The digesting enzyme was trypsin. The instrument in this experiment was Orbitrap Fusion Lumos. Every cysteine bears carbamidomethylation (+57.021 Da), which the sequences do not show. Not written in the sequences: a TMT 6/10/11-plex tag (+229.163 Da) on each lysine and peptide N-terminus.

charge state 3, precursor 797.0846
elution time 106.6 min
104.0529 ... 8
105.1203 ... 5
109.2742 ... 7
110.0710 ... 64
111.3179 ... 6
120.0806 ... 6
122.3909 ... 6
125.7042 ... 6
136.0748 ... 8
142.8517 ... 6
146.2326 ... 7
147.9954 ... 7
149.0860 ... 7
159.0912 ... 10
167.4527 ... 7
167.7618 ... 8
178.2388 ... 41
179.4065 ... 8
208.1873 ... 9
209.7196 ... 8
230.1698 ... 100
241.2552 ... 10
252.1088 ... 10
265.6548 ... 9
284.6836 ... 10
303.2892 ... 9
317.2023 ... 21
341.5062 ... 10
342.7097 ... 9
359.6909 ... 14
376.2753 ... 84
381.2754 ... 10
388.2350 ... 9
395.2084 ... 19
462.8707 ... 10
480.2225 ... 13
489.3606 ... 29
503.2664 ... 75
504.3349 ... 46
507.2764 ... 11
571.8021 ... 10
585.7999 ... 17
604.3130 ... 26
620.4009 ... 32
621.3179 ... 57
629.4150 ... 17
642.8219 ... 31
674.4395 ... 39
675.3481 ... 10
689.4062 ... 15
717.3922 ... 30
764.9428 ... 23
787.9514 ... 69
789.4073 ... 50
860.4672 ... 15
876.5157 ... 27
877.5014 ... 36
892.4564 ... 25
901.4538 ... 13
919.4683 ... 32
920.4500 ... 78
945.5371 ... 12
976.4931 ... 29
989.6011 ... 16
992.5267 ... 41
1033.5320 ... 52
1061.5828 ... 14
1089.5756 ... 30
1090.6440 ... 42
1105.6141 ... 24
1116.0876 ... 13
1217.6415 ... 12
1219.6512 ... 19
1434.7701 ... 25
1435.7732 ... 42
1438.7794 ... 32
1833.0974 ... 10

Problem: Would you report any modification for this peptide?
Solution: Modifications to report: none.

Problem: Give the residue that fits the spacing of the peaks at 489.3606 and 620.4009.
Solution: The gap is 131.0403, which matches methionine (M), residue mass 131.0405.

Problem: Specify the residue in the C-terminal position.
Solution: K, that is, lysine.

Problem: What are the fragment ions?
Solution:
376.28 y1 +K
489.36 y2 +L
620.40 y3 +M
877.50 y5 +QE
992.53 y6 +D
1105.61 y7 +I
1219.65 y8 +N
507.28 b2 +YN
621.32 b3 +N
789.41 b5 +PA
920.45 b6 +M
1033.53 b7 +L
585.80 b8^2 +H
642.82 b9^2 +N
860.47 y5-NH3
892.46 a6
480.22 int HNID
104.05 imm. M
110.07 imm. H
136.07 imm. Y
230.17 whole tag

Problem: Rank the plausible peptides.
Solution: YNNPAMLHNIDQEMLK
How sure: 99%

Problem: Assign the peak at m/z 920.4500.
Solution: The peak at m/z 920.4500 is the ion b6, which here means the first 6 residues (YNNPAM), charge 1+.

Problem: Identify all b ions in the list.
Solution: b2, b3, b5, b6, b7, b8 and b9.

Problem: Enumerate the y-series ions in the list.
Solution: y1, y2, y3, y5, y6, y7 and y8.